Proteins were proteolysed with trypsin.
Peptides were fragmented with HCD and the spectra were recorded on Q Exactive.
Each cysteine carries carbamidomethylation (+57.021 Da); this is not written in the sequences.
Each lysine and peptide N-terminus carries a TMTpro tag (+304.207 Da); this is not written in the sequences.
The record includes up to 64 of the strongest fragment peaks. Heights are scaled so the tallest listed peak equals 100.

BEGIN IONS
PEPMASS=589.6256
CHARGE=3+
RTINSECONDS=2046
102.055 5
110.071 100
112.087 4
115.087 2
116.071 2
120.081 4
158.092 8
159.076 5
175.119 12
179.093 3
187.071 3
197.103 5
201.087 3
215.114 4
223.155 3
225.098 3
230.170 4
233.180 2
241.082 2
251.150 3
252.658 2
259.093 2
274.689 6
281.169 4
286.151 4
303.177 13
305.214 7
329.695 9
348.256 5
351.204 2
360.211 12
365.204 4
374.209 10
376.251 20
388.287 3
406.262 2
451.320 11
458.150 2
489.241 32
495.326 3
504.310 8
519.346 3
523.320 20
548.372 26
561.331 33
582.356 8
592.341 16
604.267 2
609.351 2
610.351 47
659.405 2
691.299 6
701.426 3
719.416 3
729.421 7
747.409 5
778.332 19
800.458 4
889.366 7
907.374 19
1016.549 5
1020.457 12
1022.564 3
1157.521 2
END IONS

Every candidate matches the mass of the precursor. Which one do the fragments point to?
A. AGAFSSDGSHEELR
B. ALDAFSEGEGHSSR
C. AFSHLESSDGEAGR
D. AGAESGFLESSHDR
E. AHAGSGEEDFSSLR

Best fit: C
Compare the matched b and y ions: 3 for A, 2 for B, 14 for C, 3 for D and 2 for E.

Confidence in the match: firm
Annotated peaks: [(110.071, "H immonium"), (610.351, "b3"), (489.241, "y5"), (376.251, "b1"), (523.320, "b2"), (907.374, "y9"), (778.332, "y8"), (592.341, "b3-H2O"), (303.177, "y3"), (1020.457, "y10"), (175.119, "y1"), (374.209, "b4++"), (158.092, "y1-NH3"), (582.356, "a3"), (889.366, "y9-H2O"), (305.214, "cleaved tag"), (691.299, "y7"), (102.055, "E immonium"), (197.103, "internal SH-CO"), (747.409, "b4"), (159.076, "internal GE-CO"), (348.256, "a1"), (120.081, "F immonium"), (286.151, "y3-NH3"), (215.114, "y2-NH3"), (112.087, "R-NH3 immonium"), (365.204, "b4-H2O++"), (495.326, "a2"), (187.071, "internal GE"), (201.087, "internal EA"), (719.416, "a4"), (225.098, "internal SH"), (251.150, "internal HL"), (223.155, "internal HL-CO"), (604.267, "y6"), (1157.521, "y11")]